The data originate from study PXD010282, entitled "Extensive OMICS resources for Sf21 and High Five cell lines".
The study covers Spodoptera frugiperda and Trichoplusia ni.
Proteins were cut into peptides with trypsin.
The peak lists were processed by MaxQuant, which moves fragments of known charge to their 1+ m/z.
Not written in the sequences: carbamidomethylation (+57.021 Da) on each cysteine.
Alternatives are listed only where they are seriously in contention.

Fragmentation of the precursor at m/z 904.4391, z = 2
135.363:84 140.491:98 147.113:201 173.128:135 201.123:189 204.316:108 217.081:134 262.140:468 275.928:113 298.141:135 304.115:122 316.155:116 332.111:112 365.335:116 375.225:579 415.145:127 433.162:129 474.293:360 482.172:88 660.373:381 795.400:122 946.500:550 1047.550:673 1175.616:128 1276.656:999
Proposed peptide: VTDSETQTSAQWVLDK
Chance of being right: 0.99
Close rivals: none
Modifications: none
Formula: C77H122N20O30
Error: +0.0 ppm
Bonds covered: 10 of 15
Protein match: Kynurenine--oxoglutarate transaminase 3 isoform X1 (LOC113494548, A0A7E5VKD2)
Observed mass: 1806.864 Da
Residues the ladder does not order: V1-T2, D3-E5, S9-Q11
Assignments: y1 at 147.113 | a2 at 173.128 | b2 at 201.123 | int. TD at 217.081 | y2 at 262.140 | b3-H2O at 298.141 | int. TDS at 304.115 | int. DSE at 332.111 | y3 at 375.225 | y4 at 474.293 | y5 at 660.373 | y8 at 946.500 | y9 at 1047.550 | y10 at 1175.616 | y11 at 1276.656